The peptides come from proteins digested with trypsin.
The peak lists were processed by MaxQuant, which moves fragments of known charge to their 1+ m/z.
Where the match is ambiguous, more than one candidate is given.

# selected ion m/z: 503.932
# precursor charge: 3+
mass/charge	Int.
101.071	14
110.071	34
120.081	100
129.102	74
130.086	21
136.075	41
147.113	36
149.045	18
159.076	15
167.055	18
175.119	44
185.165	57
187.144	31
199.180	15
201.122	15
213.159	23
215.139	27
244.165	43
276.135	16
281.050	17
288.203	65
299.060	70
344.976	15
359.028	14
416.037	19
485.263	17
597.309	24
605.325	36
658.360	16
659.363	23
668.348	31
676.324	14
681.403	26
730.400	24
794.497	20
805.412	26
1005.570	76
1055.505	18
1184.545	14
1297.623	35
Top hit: VLLESYHAGHDLR
Posterior probability: 0.99
Elemental formula: C67H104N20O20 | Theoretical neutral mass: 1508.7736 Da | Intensity explained: 33% | Cleavages seen: 8 of 12 | Measured neutral mass: 1508.774 Da
What each peak is:
- Imm-H, 110.071
- Imm-Y, 136.075
- y_1, 175.119
- a_2, 185.165
- b_2, 213.159
- y_2, 288.203
- y_5, 597.309
- y_6, 668.348
- y_7, 805.412
- y_9, 1055.505
- y_10, 1184.545
- y_11, 1297.623